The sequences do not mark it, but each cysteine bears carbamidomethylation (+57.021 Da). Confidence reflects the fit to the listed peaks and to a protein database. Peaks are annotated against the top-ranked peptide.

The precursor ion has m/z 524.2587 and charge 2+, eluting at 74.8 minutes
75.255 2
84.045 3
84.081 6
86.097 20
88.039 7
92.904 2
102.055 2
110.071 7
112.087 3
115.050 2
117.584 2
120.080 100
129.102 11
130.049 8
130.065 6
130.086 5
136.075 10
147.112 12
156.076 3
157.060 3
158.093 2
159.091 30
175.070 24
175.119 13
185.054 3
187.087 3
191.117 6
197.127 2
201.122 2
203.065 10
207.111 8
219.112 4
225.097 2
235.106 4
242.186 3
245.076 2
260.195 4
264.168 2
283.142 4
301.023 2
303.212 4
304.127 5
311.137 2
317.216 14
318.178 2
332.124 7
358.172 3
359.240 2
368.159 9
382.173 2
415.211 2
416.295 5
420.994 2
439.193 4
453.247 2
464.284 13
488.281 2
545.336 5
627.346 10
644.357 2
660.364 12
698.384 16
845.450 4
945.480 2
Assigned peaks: 147.112 y1 +K, 260.195 y2 +L, 317.216 y3 +G, 464.284 y4 +F, 627.346 y5 +Y, 698.384 y6 +A, 845.450 y7 +F, 203.065 b2 +DS, 129.102 y1-18, 130.086 y1-17, 242.186 y2-18, 185.054 b2-18, 332.124 b3-18, 88.039 a1, 175.070 a2, 191.117 FA-28 internal, 207.111 SF-28 internal, 219.112 FA internal, 235.106 SF internal, 283.142 YF-28 internal, 311.137 YF internal, 318.178 FGL internal, 368.159 YFG internal, 382.173 FAY internal, 439.193 AYFG internal, 84.081 immonium K-17, 86.097 immonium L/I, 120.080 immonium F, 136.075 immonium Y
Ranking:
1. DSFAYFGLK (prob. 0.99)
Modifications: none; Formula: C51H70N10O14; Monoisotopic mass: 1046.5073 Da; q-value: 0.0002; Protein: Putative 2-oxoglutarate-Fe(II) oxygenase superfamily (NITMOv2_0492, A0A0K2G7K3)

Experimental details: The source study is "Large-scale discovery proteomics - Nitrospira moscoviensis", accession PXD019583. Source organism: Nitrospira moscoviensis. Experimental condition: run type: fraction series; strain: M-1; genome: NZ_CP011801.1; material: cells; medium: NOB mineral salts medium with nitrite; setting: membrane bioreactor, steady state; extract: soluble protein fraction, high pH reversed-phase fractionated; fraction: high pH fraction 5. The peptides result from digestion with trypsin. Acquired on Q Exactive.